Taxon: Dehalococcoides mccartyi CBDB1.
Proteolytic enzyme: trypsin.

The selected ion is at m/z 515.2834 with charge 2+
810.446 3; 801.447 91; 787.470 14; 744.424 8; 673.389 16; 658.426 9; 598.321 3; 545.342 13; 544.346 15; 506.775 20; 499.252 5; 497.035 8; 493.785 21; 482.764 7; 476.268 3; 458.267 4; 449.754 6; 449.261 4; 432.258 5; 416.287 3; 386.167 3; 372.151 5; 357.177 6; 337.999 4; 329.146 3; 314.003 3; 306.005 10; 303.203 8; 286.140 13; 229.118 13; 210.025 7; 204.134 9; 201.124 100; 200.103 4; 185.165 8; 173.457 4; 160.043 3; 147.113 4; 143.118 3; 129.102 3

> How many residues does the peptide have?
Its length is 11 residues.

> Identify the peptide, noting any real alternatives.
* DIGAEGAIVGK (prob. 0.99)

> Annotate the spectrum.
  129.10 y1-H2O
  147.11 y1
  201.12 a2
  204.13 y2
  229.12 b2
  286.14 b3
  303.20 y3
  329.15 AEGA internal
  357.18 b4
  416.29 y4
  449.26 y10-NH3^2
  506.78 precursor-NH3^2
  544.35 y6
  673.39 y7
  744.42 y8
  801.45 y9

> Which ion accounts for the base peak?
The peak at m/z 201.124 is a2: the first 2 residues (DI), charge 1+, minus CO.

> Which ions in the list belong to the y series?
y1, y2, y3, y4, y6, y7, y8 and y9.

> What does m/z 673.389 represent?
The signal at m/z 673.389 is annotated y7: the last 7 residues (EGAIVGK), charge 1+.